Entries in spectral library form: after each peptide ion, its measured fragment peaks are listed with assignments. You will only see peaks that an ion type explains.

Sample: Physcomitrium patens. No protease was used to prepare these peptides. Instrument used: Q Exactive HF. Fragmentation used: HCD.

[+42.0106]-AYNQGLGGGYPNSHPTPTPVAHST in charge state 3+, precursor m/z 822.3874
<pre>
243.109 : 14 = internal NQ
277.119 : 11 = b2
278.114 : 26 = internal YN
300.131 : 8 = internal NQG
344.157 : 18 = y3
391.162 : 15 = b3
406.173 : 11 = internal YNQ
415.194 : 9 = y4
463.197 : 6 = internal YNQG
502.195 : 5 = b4-NH3
519.221 : 18 = b4
559.217 : 12 = b5-NH3
576.239 : 90 = b5
611.316 : 13 = y6
671.309 : 18 = b6-H2O
689.321 : 27 = b6
712.851 : 7 = y14-H2O²⁺
721.856 : 49 = y14²⁺
803.384 : 8 = y15²⁺
809.417 : 11 = y8
816.716 : 7 = precursor-NH3³⁺
831.899 : 10 = y16²⁺
860.409 : 29 = y17²⁺
879.914 : 11 = y18-H2O²⁺
880.414 : 15 = y18-NH3²⁺
888.920 : 100 = y18²⁺
945.461 : 23 = y19²⁺
964.968 : 8 = y20-H2O²⁺
973.972 : 58 = y20²⁺
989.506 : 7 = y10-H2O
1007.516 : 30 = y10
1029.491 : 14 = y21-NH3²⁺
1144.572 : 7 = y11
1442.701 : 19 = y14
</pre>
Chance of being right: 99%

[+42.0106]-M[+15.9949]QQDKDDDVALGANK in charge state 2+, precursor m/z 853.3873
<pre>
147.113 : 4 = y1
190.053 : 9 = b1
242.150 : 2 = internal ALG
243.145 : 1 = y2-H2O
244.129 : 5 = y2-NH3
254.113 : 2 = b2-CH4SO
257.124 : 4 = internal QQ
261.156 : 16 = y2
318.112 : 3 = b2
332.193 : 7 = y3
372.152 : 4 = internal QQD
372.188 : 3 = y4-NH3
389.214 : 26 = y4
446.170 : 2 = b3
485.273 : 2 = y5-NH3
502.299 : 14 = y5
561.197 : 2 = b4
567.225 : 5 = b9²⁺
573.293 : 1 = y11²⁺
573.336 : 12 = y6
602.744 : 4 = b10²⁺
672.404 : 9 = y7
685.830 : 2 = y13-H2O²⁺
686.325 : 3 = y13-NH3²⁺
687.797 : 2 = b12²⁺
688.292 : 2 = b12²⁺ 13C
694.838 : 2 = y13²⁺
740.322 : 2 = b6-CH4SO
749.861 : 6 = y14-H2O²⁺
750.355 : 11 = y14-NH3²⁺
758.865 : 8 = y14²⁺
787.431 : 4 = y8
804.319 : 3 = b6
821.389 : 100 = precursor-CH4SO²⁺
844.383 : 9 = precursor-H2O²⁺
844.878 : 15 = precursor-NH3²⁺
855.345 : 2 = b7-CH4SO
885.429 : 1 = y9-NH3
902.456 : 6 = y9
919.347 : 4 = b7
970.372 : 3 = b8-CH4SO
1000.459 : 2 = y10-NH3
1017.483 : 11 = y10
1034.372 : 12 = b8
1069.440 : 2 = b9-CH4SO
1115.427 : 2 = b9-H2O
1133.440 : 4 = b9
1140.478 : 3 = b10-CH4SO
1145.578 : 9 = y11
1176.478 : 1 = a10
1186.471 : 2 = b10-H2O
1187.459 : 2 = b10-NH3
1204.477 : 9 = b10
1253.558 : 2 = b11-CH4SO
1260.605 : 11 = y12
1289.569 : 1 = a11
1317.560 : 5 = b11
1371.634 : 4 = y13-NH3
1374.583 : 1 = b12
1381.619 : 1 = b13-CH4SO
1388.662 : 3 = y13
1445.617 : 3 = b13
1499.700 : 3 = y14-NH3
1516.716 : 2 = y14
1559.659 : 2 = b14
</pre>
Chance of being right: 99%

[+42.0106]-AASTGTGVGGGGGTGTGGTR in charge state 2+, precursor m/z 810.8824
<pre>
175.118 : 2 = y1
185.092 : 7 = b2
244.129 : 3 = a3
254.113 : 7 = b3-H2O
272.124 : 6 = b3
355.161 : 15 = b4-H2O
373.172 : 2 = b4
390.209 : 6 = y4
412.182 : 15 = b5-H2O
430.193 : 4 = b5
491.256 : 2 = y5
503.246 : 5 = a6
513.231 : 7 = b6-H2O
531.242 : 5 = b6
548.279 : 8 = y6
570.252 : 28 = b7-H2O
587.280 : 2 = y15-H2O²⁺
588.262 : 5 = b7
596.289 : 2 = y15²⁺
615.795 : 4 = y16-H2O²⁺
624.801 : 3 = y16²⁺
649.328 : 3 = y7
666.318 : 3 = y17-H2O²⁺
669.320 : 4 = b8-H2O
675.323 : 3 = y17²⁺
687.331 : 3 = b8
706.347 : 6 = y8
709.836 : 3 = y18-H2O²⁺
726.339 : 2 = b9-H2O
745.353 : 3 = y9-H2O
763.370 : 8 = y9
801.880 : 5 = precursor-H2O²⁺
820.391 : 11 = y10
877.413 : 26 = y11
916.423 : 8 = y12-H2O
934.434 : 100 = y12
1033.502 : 15 = y13
1072.507 : 2 = y14-H2O
1090.524 : 32 = y14
1191.573 : 9 = y15
1230.585 : 6 = y16-H2O
1248.593 : 16 = y16
1331.634 : 2 = y17-H2O
1349.644 : 5 = y17
</pre>
Chance of being right: 99%

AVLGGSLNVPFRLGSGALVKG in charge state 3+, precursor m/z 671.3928
<pre>
171.113 : 45 = b2
185.165 : 2 = internal VL-CO
186.124 : 2 = y2-H2O
187.108 : 3 = y2-NH3
204.134 : 20 = y2
213.160 : 2 = internal VL
228.135 : 4 = internal LN
228.171 : 5 = internal VK
284.197 : 6 = b3
297.156 : 3 = internal SLN-H2O
303.203 : 6 = y3
315.166 : 3 = internal SLN
327.203 : 3 = internal LNV
341.219 : 3 = b4
372.189 : 1 = internal GSLN
592.348 : 2 = y12-H2O²⁺
601.358 : 19 = y12²⁺
614.693 : 6 = y19³⁺
615.026 : 9 = y19³⁺ 13C
650.892 : 5 = y13²⁺
688.397 : 3 = y8
699.398 : 2 = y14-NH3²⁺
707.913 : 13 = y14²⁺
708.415 : 13 = y14²⁺ 13C
763.429 : 3 = b16²⁺
764.454 : 13 = y15²⁺
799.464 : 2 = y16-NH3²⁺
807.970 : 7 = y16²⁺
808.472 : 10 = y16²⁺ 13C
836.481 : 30 = y17²⁺
855.990 : 4 = y18-H2O²⁺
856.482 : 8 = y18-NH3²⁺
864.992 : 100 = y18²⁺
912.530 : 3 = y19-H2O²⁺
921.534 : 60 = y19²⁺
1201.704 : 17 = y12
1211.687 : 2 = b12
1300.767 : 3 = y13
1468.824 : 3 = b15
1497.847 : 3 = a16
1525.846 : 12 = b16
</pre>
Chance of being right: 99%

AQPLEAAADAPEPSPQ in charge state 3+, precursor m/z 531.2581
<pre>
143.081 : 1 = internal AA
147.076 : 12 = y1
157.097 : 4 = internal PS-CO
159.076 : 2 = internal AD-CO
167.081 : 2 = internal PS-H2O
172.108 : 2 = a2
183.076 : 16 = b2-NH3
183.149 : 3 = internal PL-CO
185.092 : 5 = internal PS
187.071 : 4 = internal AD
200.103 : 26 = b2
211.144 : 4 = internal PL
226.119 : 3 = y2-H2O
227.103 : 21 = y2-NH3
244.129 : 100 = y2
258.109 : 5 = internal AAD
297.156 : 2 = b3
313.151 : 1 = y3-H2O
324.156 : 3 = internal PEP
329.146 : 5 = internal AAAD
331.161 : 5 = y3
340.187 : 13 = internal PLE
343.162 : 1 = internal EAAA
382.244 : 1 = a4
410.203 : 4 = y4-H2O
410.240 : 2 = b4
411.188 : 18 = y4-NH3
411.224 : 13 = internal PLEA
428.214 : 36 = y4
482.261 : 10 = internal PLEAA
508.240 : 2 = internal PEPSP
521.273 : 1 = b5-H2O
522.258 : 2 = b5-NH3
539.244 : 1 = y5-H2O
539.283 : 5 = b5
553.299 : 8 = internal PLEAAA
557.258 : 2 = y5
593.296 : 2 = b6-NH3
610.320 : 14 = b6
636.295 : 2 = y6-H2O
637.289 : 2 = y6-NH3
653.358 : 1 = a7
654.310 : 25 = y6
663.345 : 1 = b7-H2O
664.332 : 1 = b7-NH3
681.357 : 13 = b7
725.347 : 3 = y7
752.393 : 3 = b8
867.419 : 7 = b9
920.452 : 1 = b10-H2O
938.455 : 4 = b10
1164.551 : 1 = b12
</pre>
Chance of being right: 99%

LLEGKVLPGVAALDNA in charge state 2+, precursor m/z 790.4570
<pre>
185.129 : 7 = internal AL
186.087 : 4 = y2-H2O
186.124 : 4 = internal GK
187.071 : 12 = y2-NH3
199.180 : 36 = a2
204.098 : 29 = y2
213.160 : 4 = internal VL
227.175 : 30 = b2
229.119 : 4 = internal LD
230.077 : 13 = internal DN
254.150 : 7 = internal PGV
297.156 : 4 = internal EGK-H2O
300.156 : 6 = internal LEG
302.099 : 11 = y3-NH3
315.167 : 5 = internal EGK
319.126 : 16 = y3
325.187 : 15 = internal PGVA
343.161 : 7 = internal LDN
356.218 : 10 = b3
371.193 : 11 = internal AALD
396.224 : 19 = internal PGVAA
398.276 : 6 = internal GKVL
413.240 : 4 = b4
414.200 : 7 = y4-H2O
415.184 : 10 = y4-NH3
432.209 : 10 = y4
454.283 : 4 = b9²⁺
485.236 : 4 = y5-H2O
486.220 : 12 = y5-NH3
503.247 : 7 = y5
503.819 : 25 = b10²⁺
509.309 : 20 = internal PGVAAL
539.338 : 65 = b11²⁺
541.336 : 12 = b5
557.255 : 6 = y6-NH3
574.283 : 8 = y6
574.856 : 16 = b12²⁺
622.393 : 13 = b6-H2O
640.404 : 29 = b6
725.493 : 10 = a7
735.477 : 6 = b7-H2O
753.488 : 100 = b7
809.416 : 5 = y9-H2O
810.401 : 11 = y9-NH3
827.427 : 69 = y9
850.537 : 9 = b8
907.563 : 11 = b9
940.510 : 7 = y10
1006.630 : 47 = b10
1077.667 : 33 = b11
1148.704 : 42 = b12
1224.692 : 7 = y13
1261.785 : 14 = b13
1353.743 : 5 = y14
1376.814 : 9 = b14
</pre>
Chance of being right: 99%